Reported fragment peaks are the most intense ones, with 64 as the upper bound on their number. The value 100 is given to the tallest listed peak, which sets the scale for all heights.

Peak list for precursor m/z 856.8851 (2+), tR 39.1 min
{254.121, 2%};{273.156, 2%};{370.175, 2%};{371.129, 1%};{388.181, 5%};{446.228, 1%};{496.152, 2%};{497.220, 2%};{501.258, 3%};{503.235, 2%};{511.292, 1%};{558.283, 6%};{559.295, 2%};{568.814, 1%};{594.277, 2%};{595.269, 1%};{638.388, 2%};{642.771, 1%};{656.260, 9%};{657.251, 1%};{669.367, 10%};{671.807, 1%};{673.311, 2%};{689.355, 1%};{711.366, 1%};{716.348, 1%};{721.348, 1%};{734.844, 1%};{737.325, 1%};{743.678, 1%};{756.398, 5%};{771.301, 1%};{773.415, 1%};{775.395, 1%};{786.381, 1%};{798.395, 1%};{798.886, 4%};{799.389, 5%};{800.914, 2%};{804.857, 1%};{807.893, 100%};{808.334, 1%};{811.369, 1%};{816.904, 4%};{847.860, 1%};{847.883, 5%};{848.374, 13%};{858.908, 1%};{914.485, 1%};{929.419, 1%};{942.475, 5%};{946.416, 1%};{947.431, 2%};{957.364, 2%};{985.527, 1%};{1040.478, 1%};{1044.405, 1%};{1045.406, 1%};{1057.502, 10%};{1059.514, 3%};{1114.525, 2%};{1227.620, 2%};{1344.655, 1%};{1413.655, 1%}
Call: NRPTSISWDGLDS[Phospho]GK
Certainty: 99%
Modifications: phosphorylation on S13
Chemical formula: C69H110N21O28P
Mass error: -0.6 ppm
Intensity explained: 77%
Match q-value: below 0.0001
Species: Homo sapiens
Peak assignments: 371.129 [y(3)+], 656.260 [y(6)+], 771.301 [y(7)+], 957.364 [y(8)+], 1044.405 [y(9)+], 669.367 [b(6)+], 756.398 [b(7)+], 942.475 [b(8)+], 1057.502 [b(9)+], 1114.525 [b(10)+], 1227.620 [b(11)+], 273.156 [y(3)-H3PO4+], 388.181 [y(4)-H3PO4+], 501.258 [y(5)-H3PO4+], 558.283 [y(6)-H3PO4+], 673.311 [y(7)-H3PO4+], 946.416 [y(9)-H3PO4+], 1059.514 [y(10)-H3PO4+], 1344.655 [y(13)-H3PO4+], 254.121 [b(2)-NH3+], 1040.478 [b(9)-NH3+], 734.844 [b(14)-H3PO4++], 914.485 [a(8)+], 807.893 [precursor-H3PO4++], 847.883 [precursor-H2O++], 848.374 [precursor-NH3++], 1045.406 [y(9)+ 13C]

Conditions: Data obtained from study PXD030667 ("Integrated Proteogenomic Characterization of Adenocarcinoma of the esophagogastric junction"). Species of origin: Homo sapiens. Digest: trypsin. Acquired on autoflex.